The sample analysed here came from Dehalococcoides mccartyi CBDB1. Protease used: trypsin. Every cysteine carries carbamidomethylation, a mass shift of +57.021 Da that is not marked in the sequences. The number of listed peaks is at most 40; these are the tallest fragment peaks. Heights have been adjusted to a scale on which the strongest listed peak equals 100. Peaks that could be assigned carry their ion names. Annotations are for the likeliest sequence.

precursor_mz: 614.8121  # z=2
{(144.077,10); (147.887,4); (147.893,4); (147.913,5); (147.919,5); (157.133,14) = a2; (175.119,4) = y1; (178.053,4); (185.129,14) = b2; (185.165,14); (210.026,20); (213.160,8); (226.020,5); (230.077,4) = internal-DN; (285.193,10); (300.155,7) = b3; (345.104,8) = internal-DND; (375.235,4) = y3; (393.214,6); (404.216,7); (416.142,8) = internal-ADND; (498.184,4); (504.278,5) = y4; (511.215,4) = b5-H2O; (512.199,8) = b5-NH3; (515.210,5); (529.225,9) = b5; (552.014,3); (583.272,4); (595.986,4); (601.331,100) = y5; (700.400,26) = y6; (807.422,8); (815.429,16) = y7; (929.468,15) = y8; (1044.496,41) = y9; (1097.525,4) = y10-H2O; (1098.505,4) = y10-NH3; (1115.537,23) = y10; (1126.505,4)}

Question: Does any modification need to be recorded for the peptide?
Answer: No, there is none to report.

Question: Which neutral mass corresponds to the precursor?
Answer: That works out to 1227.610 Da: (m/z − 1.00728) × 2.

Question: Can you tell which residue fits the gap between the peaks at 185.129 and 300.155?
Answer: Taking the difference yields 115.026, in agreement with aspartate (D), residue mass 115.027.

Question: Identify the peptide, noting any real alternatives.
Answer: IADNDVPESLR
ID confidence: secure, 99%

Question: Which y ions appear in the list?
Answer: y1, y3, y4, y5, y6, y7, y8, y9 and y10.

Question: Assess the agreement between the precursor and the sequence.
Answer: Referenced to the computed m/z of 614.8120, the error is +0.1 ppm.

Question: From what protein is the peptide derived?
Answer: ATP-dependent Clp protease, ATP-binding subunit ClpC (clpA, A0A916KN40), residues 224 to 234.

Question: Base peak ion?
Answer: That peak, m/z 601.331, is y5: the last 5 residues (PESLR), charge 1+.